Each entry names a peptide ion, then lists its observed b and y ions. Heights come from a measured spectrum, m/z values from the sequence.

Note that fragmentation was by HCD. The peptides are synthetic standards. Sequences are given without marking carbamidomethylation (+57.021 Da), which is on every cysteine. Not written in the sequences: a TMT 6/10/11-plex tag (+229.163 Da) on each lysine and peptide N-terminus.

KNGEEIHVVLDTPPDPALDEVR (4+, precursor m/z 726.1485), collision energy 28
175.119/4 [y1]
274.187/4 [y2]
400.219/5 [y7^2+]
403.230/3 [y3]
422.912/27 [b7^3+]
455.935/28 [b8^3+]
488.957/34 [b9^3+]
506.259/3 [y9^2+]
508.792/4 [b5^2+]
518.257/3 [y4]
526.652/12 [b10^3+]
554.785/100 [y10^2+]
564.994/46 [b11^3+]
565.335/40 [b6^2+]
598.677/20 [b12^3+]
605.309/2 [y11^2+]
631.028/15 [b13^3+]
633.864/28 [b7^2+]
683.398/28 [b8^2+]
701.721/6 [b15^3+]
702.378/4 [y6]
732.932/24 [b9^2+]
789.474/9 [b10^2+]
799.431/33 [y7]
846.988/27 [b11^2+]
897.512/18 [b12^2+]
914.458/5 [y8]
1011.511/24 [y9]
1108.563/24 [y10]
1209.611/4 [y11]
1324.638/4 [y12]
1437.722/3 [y13]

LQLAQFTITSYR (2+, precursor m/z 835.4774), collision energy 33
175.119/53 [y1]
338.182/8 [y2]
343.254/100 [b1]
425.214/9 [y3]
471.313/87 [b2]
526.262/17 [y4]
584.397/47 [b3]
639.346/9 [y5]
655.434/40 [b4]
740.394/18 [y6]
783.493/48 [b5]
887.462/24 [y7]
930.561/23 [b6]
1015.521/25 [y8]
1031.609/29 [b7]
1086.558/49 [y9]
1144.693/14 [b8]
1199.642/33 [y10]
1245.740/8 [b9]
1327.700/51 [y11]
1332.772/3 [b10]

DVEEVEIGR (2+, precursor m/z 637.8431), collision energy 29
175.119/36 [y1]
232.140/8 [y2]
345.197/19 [b1]
345.224/51 [y3]
444.266/14 [b2]
474.267/5 [y4]
573.336/40 [y5]
702.351/64 [b4]
801.419/31 [b5]
831.421/13 [y7]
930.462/100 [b6]
1043.546/8 [b7]
1100.567/10 [b8]

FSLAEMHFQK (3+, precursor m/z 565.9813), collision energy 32
326.205/2 [y3^2+]
376.276/28 [y1]
377.239/3 [b1]
394.734/41 [y4^2+]
460.255/24 [y5^2+]
464.271/4 [b2]
504.334/67 [y2]
523.271/41 [b7^2+]
524.776/1 [y6^2+]
577.355/12 [b3]
596.805/12 [b8^2+]
616.837/1 [y8^2+]
648.392/21 [b4]
651.403/100 [y3]
660.353/4 [y9^2+]
660.834/10 [b9^2+]
777.434/90 [b5]
788.462/16 [y4]
908.475/75 [b6]
919.502/3 [y5]
1045.534/3 [b7]
1048.545/2 [y6]

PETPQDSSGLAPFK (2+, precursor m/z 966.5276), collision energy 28
376.276/32 [y1]
456.266/44 [b2]
523.344/2 [y2]
557.313/58 [b3]
620.397/100 [y3]
688.375/2 [y11^2+]
691.434/29 [y4]
782.425/5 [b5]
804.518/2 [y5]
861.540/7 [y6]
897.452/53 [b6]
948.572/6 [y7]
984.484/4 [b7]
1035.604/33 [y8]
1071.516/4 [b8]
1128.537/4 [b9]
1150.631/3 [y9]
1241.621/12 [b10]
1312.658/22 [b11]
1375.742/14 [y11]
1476.790/3 [y12]

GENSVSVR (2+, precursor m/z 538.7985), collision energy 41
175.119/100 [y1]
274.187/8 [y2]
287.192/8 [b1]
361.219/4 [y3]
416.234/16 [b2]
460.288/6 [y4]
530.277/30 [b3]
547.320/6 [y5]
617.309/71 [b4]
661.363/18 [y6]
716.378/26 [b5]
803.410/34 [b6]